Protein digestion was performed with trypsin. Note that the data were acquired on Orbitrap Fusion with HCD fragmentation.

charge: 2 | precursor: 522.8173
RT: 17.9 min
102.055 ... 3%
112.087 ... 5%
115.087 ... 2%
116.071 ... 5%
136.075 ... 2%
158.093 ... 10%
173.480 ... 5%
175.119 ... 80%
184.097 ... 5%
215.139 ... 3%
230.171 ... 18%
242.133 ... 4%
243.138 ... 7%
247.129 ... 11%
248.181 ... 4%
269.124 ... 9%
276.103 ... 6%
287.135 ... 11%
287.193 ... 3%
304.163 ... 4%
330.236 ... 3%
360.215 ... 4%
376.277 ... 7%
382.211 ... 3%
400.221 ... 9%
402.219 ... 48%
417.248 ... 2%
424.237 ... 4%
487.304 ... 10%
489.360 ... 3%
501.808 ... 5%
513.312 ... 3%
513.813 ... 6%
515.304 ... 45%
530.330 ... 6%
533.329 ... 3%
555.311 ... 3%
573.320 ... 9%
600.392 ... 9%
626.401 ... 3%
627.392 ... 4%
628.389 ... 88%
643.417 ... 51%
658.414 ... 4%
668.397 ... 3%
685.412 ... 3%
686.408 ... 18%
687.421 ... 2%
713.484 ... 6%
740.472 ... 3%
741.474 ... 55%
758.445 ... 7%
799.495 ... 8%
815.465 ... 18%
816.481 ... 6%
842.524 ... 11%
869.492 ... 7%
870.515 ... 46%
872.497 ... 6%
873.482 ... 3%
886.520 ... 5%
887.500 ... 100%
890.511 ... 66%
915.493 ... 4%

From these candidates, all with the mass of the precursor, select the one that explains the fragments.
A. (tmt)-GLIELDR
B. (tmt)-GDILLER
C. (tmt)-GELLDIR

(tmt)-GDILLER (B).

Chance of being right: 99%
Assignments: immonium E = 102.055 | immonium R-17 = 112.087 | y1-17 = 158.093 | y1 = 175.119 | tag ion = 230.171 | y2-17 = 287.135 | b1 = 287.193 | y2 = 304.163 | y3-17 = 400.221 | b2 = 402.219 | y3 = 417.248 | a3 = 487.304 | p-18^2+ = 513.813 | b3 = 515.304 | y4 = 530.330 | a4 = 600.392 | b4 = 628.389 | y5 = 643.417 | b5 = 741.474 | y6 = 758.445 | a6 = 842.524 | b6 = 870.515